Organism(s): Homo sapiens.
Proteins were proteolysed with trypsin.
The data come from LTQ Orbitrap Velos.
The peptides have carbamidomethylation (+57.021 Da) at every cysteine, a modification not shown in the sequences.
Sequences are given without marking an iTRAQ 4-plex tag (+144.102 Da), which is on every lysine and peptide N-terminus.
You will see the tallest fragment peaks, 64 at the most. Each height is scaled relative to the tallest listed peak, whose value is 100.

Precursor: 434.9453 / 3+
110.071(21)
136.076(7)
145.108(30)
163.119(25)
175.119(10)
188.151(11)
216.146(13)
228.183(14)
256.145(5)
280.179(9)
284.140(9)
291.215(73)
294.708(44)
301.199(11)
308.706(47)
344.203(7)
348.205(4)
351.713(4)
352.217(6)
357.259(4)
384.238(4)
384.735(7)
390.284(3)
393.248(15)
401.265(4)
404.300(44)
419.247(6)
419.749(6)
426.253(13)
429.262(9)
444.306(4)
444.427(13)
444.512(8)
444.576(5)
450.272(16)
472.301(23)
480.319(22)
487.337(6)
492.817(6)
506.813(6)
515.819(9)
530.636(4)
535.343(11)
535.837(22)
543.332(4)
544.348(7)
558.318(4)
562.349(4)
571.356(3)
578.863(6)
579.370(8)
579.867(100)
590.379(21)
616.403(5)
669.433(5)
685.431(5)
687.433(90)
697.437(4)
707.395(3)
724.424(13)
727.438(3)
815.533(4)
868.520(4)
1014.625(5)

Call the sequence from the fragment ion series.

Precursor: m/z 434.9453; charge: 3+; neutral mass: 1301.814 Da.

The y series is read from the C-terminus and starts from water plus a proton (19.018):
y1 291.215: +272.197 = K(+144.10)
y2 404.300: +113.085 = L/I
y3 590.379: +186.079 = W
y4 687.433: +97.054 = P
Step from the final y ion to the whole peptide (MH+): 615.39 = a gap that this step does not resolve

b ladder from the N-terminus, baseline proton = 1.007:
b1 216.146: +215.139 = A with the terminal +144.10
b2 344.203: +128.057 = Q
b3 616.403: +272.200 = K(+144.10)

The matched sequence, AQKPWLK, has a theoretical mass of 1301.819 Da. These steps cannot tell L from I.

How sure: near certain, 99%
Interpreted peaks:
ion	m/z
tag ion	145.11
a1	188.15
b1	216.15
internal PW-CO	256.15
internal PW	284.14
y1	291.22
b3²⁺	308.71
b2	344.20
internal QK	401.27
y2	404.30
b5²⁺	450.27
y5²⁺	480.32
b6²⁺	506.81
y6-NH3²⁺	535.84
y6²⁺	544.35
y3	590.38
b3	616.40
y4	687.43